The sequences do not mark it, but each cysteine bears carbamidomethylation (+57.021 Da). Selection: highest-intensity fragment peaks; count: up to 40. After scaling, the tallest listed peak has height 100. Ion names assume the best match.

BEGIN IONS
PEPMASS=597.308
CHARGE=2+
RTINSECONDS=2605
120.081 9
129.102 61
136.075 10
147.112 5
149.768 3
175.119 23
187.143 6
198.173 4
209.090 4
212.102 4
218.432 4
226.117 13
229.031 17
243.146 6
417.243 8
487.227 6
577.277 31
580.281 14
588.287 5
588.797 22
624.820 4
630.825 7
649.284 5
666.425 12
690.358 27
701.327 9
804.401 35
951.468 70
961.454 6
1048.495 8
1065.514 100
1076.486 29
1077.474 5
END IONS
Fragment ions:
mz,ion
1065.514,y8
951.468,y7
804.401,y6
577.277,y4
690.358,y5
175.119,y1
588.797,p-NH3(2+)
226.117,b2-NH3
120.081,immonium F
1048.495,y8-NH3
417.243,y3
487.227,b4-NH3
243.146,b2
First choice: KNFNICLER (99%)
PTMs: only the fixed ones | Molecular formula: C51H84N16O15S | Share of listed intensity explained: 63% | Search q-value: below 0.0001 | Protein's organism: Homo sapiens | Measured neutral mass: 1192.601 Da

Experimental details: The specimen is from Homo sapiens. Conditions of this sample: material: frontal cortex; clinical group: Alzheimer's disease. The protein sample was treated with trypsin for digestion. MS2 spectra: HCD, acquired on Orbitrap Eclipse.